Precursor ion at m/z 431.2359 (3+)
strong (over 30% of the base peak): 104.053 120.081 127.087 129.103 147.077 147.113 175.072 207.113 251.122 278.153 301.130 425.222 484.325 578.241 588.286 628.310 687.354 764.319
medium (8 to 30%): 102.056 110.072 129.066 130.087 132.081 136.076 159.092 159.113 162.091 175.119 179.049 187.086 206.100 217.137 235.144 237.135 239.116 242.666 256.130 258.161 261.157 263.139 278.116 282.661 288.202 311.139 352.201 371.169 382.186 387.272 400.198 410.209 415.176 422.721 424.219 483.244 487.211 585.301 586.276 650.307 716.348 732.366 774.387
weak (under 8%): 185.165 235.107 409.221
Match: NMRDPPPPVIR
Reliability: 30%
Competing matches: MIHTPNNPVIR 25%
Peak labels for the first candidate: 175.12 (y1); 288.20 (y2); 387.27 (y3); 484.33 (y4); 242.67 (y4++); 104.05 (imm. M)

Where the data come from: Sample conditions: organism: Gallus gallus; fraction: high-pH fraction 7. Digested with trypsin. Instrument and fragmentation method: Q Exactive, HCD.